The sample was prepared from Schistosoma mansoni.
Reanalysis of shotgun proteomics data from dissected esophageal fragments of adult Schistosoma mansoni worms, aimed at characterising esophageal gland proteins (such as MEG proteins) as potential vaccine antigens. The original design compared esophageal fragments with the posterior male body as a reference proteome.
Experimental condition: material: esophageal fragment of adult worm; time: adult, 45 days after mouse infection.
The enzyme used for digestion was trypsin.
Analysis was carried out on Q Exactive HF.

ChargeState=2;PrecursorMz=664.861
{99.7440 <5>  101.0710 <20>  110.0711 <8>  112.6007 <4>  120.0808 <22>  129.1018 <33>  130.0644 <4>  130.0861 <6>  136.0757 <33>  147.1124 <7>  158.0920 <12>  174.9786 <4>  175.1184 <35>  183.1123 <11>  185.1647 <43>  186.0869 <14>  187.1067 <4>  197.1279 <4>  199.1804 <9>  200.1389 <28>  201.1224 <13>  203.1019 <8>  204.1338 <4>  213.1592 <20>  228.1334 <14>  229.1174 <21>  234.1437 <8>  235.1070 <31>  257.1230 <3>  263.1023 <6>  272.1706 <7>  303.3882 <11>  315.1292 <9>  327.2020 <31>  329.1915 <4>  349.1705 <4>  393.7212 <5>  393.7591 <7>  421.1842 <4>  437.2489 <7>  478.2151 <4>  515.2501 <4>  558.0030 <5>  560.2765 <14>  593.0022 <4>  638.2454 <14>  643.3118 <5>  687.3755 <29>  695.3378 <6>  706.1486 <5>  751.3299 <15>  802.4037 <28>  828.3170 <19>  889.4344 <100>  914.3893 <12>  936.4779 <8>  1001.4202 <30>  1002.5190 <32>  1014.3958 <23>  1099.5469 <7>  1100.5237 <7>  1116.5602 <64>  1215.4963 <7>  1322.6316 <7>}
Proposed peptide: VLNLSDNSLTPR
Match probability: 0.99
Mods: none; Elemental formula: C56H97N17O20; Theoretical neutral mass: 1327.7096 Da; Matched intensity: 48%; Bonds covered: 7 of 11; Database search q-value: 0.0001; Organism: Schistosoma mansoni; Neutral mass: 1327.707 Da; Residues whose order the peaks leave open: V1-L2, N7-T10
Fragment ions: y1 +R = 175.1184, y2 +P = 272.1706, y6 = 687.3755, y7 +D = 802.4037, y8 +S = 889.4344, y9 +L = 1002.5190, y10 +N = 1116.5602, b2 +VL = 213.1592, b3 +N = 327.2020, y1-NH3 = 158.0920, a2 = 185.1647, internal LS-H2O = 183.1123, internal LN-CO = 200.1389, internal LS = 201.1224, internal LN = 228.1334
Likely interfering peptide: LDVSYLC[Carbamidomethyl]EDSK [z=2] - y1 = 147.1124, b2 = 229.1174, y2 = 234.1437, y3 = 349.1705, y4 = 478.2151, y5 = 638.2454, y6 = 751.3299, y7 = 914.3893, y8 = 1001.4202